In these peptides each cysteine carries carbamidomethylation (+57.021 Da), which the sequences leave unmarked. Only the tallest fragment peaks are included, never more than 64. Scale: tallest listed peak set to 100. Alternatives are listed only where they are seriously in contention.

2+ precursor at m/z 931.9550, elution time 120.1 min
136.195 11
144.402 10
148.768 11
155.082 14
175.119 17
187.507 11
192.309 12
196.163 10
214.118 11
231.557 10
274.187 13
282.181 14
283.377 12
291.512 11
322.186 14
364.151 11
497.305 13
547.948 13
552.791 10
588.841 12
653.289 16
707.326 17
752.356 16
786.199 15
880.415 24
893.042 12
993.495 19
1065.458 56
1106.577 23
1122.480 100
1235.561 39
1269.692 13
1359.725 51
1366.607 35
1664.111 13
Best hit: LGLNVMLGPCTPCQFR (90%)
PTMs: only the fixed ones
Molecular formula: C80H131N23O22S3
Calculated monoisotopic mass: 1861.9001 Da
Bond coverage: 7 of 15
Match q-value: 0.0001
Stretches of unproven order: L1-V5, P9-T11, P12-Q14
Labelled peaks: y1 (175.119), y2 (322.186), y5 (707.326), y8 (1065.458), y9 (1122.480), y10 (1235.561), y11 (1366.607), b5 (497.305), internal GP (155.082), internal NV (214.118)

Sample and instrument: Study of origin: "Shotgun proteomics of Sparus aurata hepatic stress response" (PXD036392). The sample was prepared from Sparus aurata. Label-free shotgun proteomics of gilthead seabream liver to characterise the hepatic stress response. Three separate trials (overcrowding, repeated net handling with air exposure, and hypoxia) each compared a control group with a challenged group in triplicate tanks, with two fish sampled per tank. Sample details: material: liver; trial: net handling; time: 45 days. Digest: trypsin. Instrument: Q Exactive.